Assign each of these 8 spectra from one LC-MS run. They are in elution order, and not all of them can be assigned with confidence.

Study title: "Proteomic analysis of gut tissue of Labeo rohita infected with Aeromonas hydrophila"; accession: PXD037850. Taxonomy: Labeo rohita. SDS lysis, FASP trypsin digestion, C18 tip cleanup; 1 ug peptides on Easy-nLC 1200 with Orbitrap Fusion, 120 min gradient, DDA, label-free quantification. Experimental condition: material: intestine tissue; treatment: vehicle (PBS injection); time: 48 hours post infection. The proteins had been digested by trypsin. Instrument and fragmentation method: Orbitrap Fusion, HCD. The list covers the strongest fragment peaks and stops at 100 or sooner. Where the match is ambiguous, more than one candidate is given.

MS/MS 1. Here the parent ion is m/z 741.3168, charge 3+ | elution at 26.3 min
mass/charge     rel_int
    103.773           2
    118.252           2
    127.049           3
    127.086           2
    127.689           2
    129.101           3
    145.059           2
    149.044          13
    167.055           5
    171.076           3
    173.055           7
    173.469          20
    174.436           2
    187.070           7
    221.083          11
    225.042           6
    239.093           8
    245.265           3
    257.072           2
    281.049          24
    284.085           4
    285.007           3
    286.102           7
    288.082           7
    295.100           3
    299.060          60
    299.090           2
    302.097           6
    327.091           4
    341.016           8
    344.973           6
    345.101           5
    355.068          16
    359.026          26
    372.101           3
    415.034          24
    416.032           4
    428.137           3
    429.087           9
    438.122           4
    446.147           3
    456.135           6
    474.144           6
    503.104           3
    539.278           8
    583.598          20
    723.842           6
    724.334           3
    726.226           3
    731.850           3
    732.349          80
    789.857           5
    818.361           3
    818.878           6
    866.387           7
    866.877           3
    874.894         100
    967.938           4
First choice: GDDGEP(+15.99)GDP(+15.99)GTDNNRP(+15.99)GPPGPR - outside chance; or GDDGEP(+15.99)GDP(+15.99)GTDNNRPGPP(+15.99)GPR - outside chance
Identified fragments, taking the likeliest candidate: y17++ (874.894); y14++ (732.349); y10++ (539.278); b3 (288.082); int P(+15.99)GD (286.102); y17-NH3++ (866.387); b2 (173.055); int GE (187.070); b5 (474.144); int DGE (302.097); b5-H2O (456.135); y14-NH3++ (723.842); b4 (345.101); y15++ (789.857); y19++ (967.938); b4-H2O (327.091); int DGE-H2O (284.085); y16++ (818.361); a5 (446.147); int P(+15.99)G (171.076); a2 (145.059)

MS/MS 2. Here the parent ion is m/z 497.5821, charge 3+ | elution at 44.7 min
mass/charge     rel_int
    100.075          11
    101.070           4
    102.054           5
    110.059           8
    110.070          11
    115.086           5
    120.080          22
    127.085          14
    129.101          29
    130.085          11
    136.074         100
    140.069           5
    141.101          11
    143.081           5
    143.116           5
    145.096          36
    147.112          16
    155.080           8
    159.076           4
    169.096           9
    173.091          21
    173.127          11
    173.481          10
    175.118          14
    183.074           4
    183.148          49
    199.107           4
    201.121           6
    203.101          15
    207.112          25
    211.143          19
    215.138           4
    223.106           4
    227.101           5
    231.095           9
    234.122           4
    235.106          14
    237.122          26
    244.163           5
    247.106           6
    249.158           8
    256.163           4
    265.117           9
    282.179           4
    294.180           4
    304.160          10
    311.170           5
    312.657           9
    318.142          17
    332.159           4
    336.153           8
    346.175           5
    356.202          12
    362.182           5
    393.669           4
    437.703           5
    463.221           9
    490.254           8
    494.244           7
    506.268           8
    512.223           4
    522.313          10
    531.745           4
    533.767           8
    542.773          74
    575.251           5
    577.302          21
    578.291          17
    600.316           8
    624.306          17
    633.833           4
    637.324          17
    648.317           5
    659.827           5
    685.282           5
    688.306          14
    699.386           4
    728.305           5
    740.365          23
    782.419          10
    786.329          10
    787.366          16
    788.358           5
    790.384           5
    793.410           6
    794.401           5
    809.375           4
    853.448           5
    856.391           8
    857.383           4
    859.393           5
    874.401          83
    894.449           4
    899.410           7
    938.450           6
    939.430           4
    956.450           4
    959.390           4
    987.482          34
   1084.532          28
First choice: ATYAPLSVMH(+57.02)SEK - uncertain; or ATYAPLSVMHSE(+57.02)K - outside chance; or ATYAPLSVM(+57.02)HSEK - outside chance
Identified fragments, taking the likeliest candidate: Y immonium (136.074); y7 (874.401); y9++ (542.773); int PL-CO (183.148); a2 (145.096); y8 (987.482); y1-H2O (129.101); y9 (1084.532); int TY-CO (237.122); int YA-CO (207.112); b2 (173.091); int PL (211.143); y10++ (578.291); b3-H2O (318.142); y1 (147.112); y6 (787.366); y5 (688.306); int YA (235.106); y1-NH3 (130.085); int AP-CO (141.101); H immonium (110.070); int LS-CO (173.127); int AP (169.096); int TY (265.117); y9-H2O++ (533.767); b3 (336.153); b2-H2O (155.080); y7-H2O (856.391); y8++ (494.244); int LS (201.121); int TY-H2O (247.106); y7++ (437.703); y11++ (659.827); E immonium (102.054); int SVMH(+57.02) (512.223); y7-NH3 (857.383); int YAP (332.159); int APL (282.179)

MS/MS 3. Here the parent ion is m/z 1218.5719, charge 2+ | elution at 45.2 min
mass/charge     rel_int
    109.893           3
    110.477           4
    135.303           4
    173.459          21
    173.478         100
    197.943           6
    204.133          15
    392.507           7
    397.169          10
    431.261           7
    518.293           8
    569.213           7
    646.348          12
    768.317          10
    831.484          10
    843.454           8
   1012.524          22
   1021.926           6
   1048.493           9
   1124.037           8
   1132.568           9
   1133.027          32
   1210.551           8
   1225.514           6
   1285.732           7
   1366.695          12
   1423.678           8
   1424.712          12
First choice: GDP(+15.99)GPEGAAGSTGPP(+15.99)GSP(+15.99)GPVGASGGIGK - outside chance
Identified fragments: y12 (1012.524); y2 (204.133); y16 (1366.695); y8 (646.348); b9 (768.317); int P(+15.99)GPE (397.169); y6 (518.293); y27-NH3++ (1124.037); y5 (431.261); b6 (569.213)

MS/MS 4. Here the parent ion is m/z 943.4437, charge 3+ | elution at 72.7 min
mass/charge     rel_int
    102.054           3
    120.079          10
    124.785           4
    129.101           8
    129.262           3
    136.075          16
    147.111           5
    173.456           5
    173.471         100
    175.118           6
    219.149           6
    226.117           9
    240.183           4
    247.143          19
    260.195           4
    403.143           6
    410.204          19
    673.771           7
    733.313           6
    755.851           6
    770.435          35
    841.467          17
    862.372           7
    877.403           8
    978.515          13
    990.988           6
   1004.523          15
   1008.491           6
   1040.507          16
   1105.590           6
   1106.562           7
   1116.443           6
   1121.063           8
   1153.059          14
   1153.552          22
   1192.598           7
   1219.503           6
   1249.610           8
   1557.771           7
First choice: ADDTSC(+57.02)SLHEFTITGSTYAPEGQVLK selected as M+1 - probable
Identified fragments: y7 (770.435); y8 (841.467); Y immonium (136.075); y9 (1004.523); F immonium (120.079); y12 (1249.610); y1-H2O (129.101); y11 (1192.598); b12-H2O++ (673.771); b10 (1116.443); b4 (403.143); y10 (1105.590); y1 (147.111); y2 (260.195); E immonium (102.054)

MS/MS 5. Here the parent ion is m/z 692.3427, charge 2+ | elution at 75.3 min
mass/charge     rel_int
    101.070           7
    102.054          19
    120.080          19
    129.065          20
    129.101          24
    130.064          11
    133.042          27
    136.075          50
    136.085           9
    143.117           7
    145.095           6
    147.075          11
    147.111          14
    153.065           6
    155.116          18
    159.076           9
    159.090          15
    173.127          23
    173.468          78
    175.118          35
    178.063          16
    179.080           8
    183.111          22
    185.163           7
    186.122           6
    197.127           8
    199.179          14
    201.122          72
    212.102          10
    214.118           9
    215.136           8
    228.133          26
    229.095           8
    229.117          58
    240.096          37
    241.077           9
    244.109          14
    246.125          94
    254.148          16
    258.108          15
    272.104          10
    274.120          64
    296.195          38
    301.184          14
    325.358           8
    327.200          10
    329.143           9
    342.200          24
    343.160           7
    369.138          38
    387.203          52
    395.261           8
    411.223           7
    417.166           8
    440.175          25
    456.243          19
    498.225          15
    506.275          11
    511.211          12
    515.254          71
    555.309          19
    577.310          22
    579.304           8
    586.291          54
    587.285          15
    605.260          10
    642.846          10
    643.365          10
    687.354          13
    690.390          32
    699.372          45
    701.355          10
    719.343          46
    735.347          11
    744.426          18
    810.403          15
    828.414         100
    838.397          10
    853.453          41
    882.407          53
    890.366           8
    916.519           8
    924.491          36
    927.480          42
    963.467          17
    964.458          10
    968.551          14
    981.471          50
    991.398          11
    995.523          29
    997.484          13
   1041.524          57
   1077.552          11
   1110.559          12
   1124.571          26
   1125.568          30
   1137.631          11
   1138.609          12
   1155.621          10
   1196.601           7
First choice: EQEAAYLASMLR selected as M+2 - probable
Identified fragments: Y immonium (136.075); y7 (853.453); b3-H2O (369.138); b2-H2O (240.096); y8 (924.491); y1 (175.118); y6 (690.390); y10 isotope (1125.568); y9 (995.523); y10 (1124.571); b4-H2O (440.175); y5 (577.310); a1 (102.054); b2 (258.108); b5-H2O (511.211); y4 (506.275); b2-NH3 (241.077); Q immonium (101.070)

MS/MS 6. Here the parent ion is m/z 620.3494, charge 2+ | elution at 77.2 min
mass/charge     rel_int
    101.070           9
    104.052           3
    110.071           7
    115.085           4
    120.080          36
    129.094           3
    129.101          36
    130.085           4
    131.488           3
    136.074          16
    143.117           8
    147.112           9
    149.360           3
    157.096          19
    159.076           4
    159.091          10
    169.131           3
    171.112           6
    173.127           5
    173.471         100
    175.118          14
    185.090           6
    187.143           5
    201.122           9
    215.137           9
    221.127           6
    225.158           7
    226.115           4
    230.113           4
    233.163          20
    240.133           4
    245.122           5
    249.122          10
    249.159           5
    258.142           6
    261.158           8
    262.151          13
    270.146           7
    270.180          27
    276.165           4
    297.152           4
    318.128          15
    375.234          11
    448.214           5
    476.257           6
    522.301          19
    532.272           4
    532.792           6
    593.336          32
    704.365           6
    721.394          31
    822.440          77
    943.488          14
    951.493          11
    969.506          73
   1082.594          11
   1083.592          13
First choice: GVIFTQAFLSR selected as M+1 - secure
Identified fragments: y7 (822.440); y8 (969.506); a2 (129.101); F immonium (120.080); y5 (593.336); y6 (721.394); b3 (270.180); int IF-CO (233.163); y4 (522.301); b2 (157.096); y1 (175.118); y9 isotope (1083.592); y2 (262.151); y9 (1082.594); y3 (375.234); y8-H2O (951.493); int FT (249.122); Q immonium (101.070); int LS (201.122); int IF (261.158); y6-NH3 (704.365); int FT-CO (221.127); y9-H2O++ (532.792); y8-H2O++ (476.257); y2-NH3 (245.122); int FTQA (448.214); int LS-CO (173.127); int TQ (230.113)

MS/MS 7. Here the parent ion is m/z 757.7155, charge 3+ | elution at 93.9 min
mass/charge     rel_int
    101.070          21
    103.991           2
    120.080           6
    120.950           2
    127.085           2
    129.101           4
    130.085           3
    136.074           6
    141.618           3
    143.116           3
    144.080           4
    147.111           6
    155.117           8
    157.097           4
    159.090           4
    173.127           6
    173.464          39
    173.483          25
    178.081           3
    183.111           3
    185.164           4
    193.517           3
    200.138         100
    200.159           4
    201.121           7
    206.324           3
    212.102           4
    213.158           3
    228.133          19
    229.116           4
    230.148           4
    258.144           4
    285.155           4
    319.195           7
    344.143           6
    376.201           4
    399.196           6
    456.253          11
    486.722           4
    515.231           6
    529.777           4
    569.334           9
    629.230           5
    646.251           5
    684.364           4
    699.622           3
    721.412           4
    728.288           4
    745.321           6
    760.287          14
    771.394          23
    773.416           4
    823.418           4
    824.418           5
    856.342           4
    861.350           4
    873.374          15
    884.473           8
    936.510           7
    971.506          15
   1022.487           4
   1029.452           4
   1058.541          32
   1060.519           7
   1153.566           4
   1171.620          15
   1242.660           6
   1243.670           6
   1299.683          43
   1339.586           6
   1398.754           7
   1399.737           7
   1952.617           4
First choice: (+57.02)-AVGNMDDLVGALSSLSDLHATK - favoured
Identified fragments: a2 (200.138); y13 (1299.683); y10 (1058.541); y7 (771.394); a1 (101.070); b2 (228.133); y11 (1171.620); y9 (971.506); b8 (873.374); b7 (760.287); y4 (456.253); y5 (569.334); y8 (884.473); int LS (201.121); y3 (319.195); y14 (1398.754); int DDL (344.143); b4 (399.196); y1 (147.111); y12 isotope (1243.670); y12 (1242.660); int LS-CO (173.127); b8-NH3 (856.342); b10 (1029.452); y1-H2O (129.101); int DL (229.116); int VG (157.097); y6 (684.364); y20++ (1022.487); y2-H2O (230.148); y10++ (529.777); b3 (285.155); int LV-CO (185.164); int LS-H2O (183.111); int LV (213.158); y1-NH3 (130.085)

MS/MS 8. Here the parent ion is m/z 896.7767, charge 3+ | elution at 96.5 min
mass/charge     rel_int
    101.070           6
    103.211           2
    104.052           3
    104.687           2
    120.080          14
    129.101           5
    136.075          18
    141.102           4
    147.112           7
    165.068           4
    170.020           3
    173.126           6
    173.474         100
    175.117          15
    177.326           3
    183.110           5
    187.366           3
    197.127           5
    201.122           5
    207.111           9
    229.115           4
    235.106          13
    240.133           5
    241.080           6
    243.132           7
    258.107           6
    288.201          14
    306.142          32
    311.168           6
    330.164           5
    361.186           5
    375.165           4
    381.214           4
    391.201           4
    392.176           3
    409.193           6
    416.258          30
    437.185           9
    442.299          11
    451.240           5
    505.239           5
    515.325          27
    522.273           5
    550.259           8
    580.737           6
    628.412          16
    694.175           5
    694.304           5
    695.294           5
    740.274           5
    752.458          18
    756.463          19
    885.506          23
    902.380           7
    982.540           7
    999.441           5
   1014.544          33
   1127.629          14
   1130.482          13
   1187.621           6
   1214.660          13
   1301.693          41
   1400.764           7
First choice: YAAMLN(+0.98)GYQM(+15.99)QVSSLEEQLVQLR - favoured; or YAAMLNGYQM(+15.99)QVSSLEEQLVQLR selected as M+1 - outside chance
Identified fragments, taking the likeliest candidate: y11 (1301.693); y8 (1014.544); b3 (306.142); y3 (416.258); y4 (515.325); y7 (885.506); y6 (756.463); Y immonium (136.075); y5 (628.412); y1 (175.117); y2 (288.201); y9 (1127.629); y10 (1214.660); b2 (235.106); a2 (207.111); b4 (437.185); b5 (550.259); y12 (1400.764); int LE (243.132); Q immonium (101.070); int SL-CO (173.126); int EQ (258.107); int SLE (330.164); a5 (522.273); int SL-H2O (183.110); int SL (201.122); int LN(+0.98) (229.115); int M(+15.99)QV (375.165); M immonium (104.052)